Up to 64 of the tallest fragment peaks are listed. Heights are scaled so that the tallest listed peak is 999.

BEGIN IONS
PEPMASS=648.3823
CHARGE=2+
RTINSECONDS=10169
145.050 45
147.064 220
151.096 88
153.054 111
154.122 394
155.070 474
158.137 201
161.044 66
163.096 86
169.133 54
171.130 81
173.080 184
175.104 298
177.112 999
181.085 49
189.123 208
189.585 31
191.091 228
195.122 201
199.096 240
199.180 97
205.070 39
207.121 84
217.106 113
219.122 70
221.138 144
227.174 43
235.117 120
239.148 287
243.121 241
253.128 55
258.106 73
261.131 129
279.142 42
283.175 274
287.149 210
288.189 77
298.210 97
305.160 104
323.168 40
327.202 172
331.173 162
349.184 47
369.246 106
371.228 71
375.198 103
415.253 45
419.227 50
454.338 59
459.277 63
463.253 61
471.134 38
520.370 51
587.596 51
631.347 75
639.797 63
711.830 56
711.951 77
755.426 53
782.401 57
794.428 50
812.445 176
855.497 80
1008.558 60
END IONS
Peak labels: 189.123 y2 +GL | 288.189 y3 +V | 227.174 b2 +LL | 298.210 b3 +A | 369.246 b4 +A | 755.426 b8 | 812.445 b9 +G | 1008.558 b11 +PV | 794.428 b9-H2O | 199.180 a2
Likeliest peptide: LLAALGDTGPVVGL
Estimated confidence: 90%
Not ruled out: none
Modifications: none
Formula: C59H102N14O18
Theoretical neutral mass: 1294.7497 Da
Mass error: +0.3 ppm
Protein match: Uncharacterized protein (CHLRE_03g145867v5, A0A2K3DVD3)
Species: Chlamydomonas reinhardtii
Order taken from the database: L5-T8, P10-V11, G13-L14

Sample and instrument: Species sampled: Chlamydomonas reinhardtii. Protease used: trypsin. The spectra were recorded on Q Exactive HF.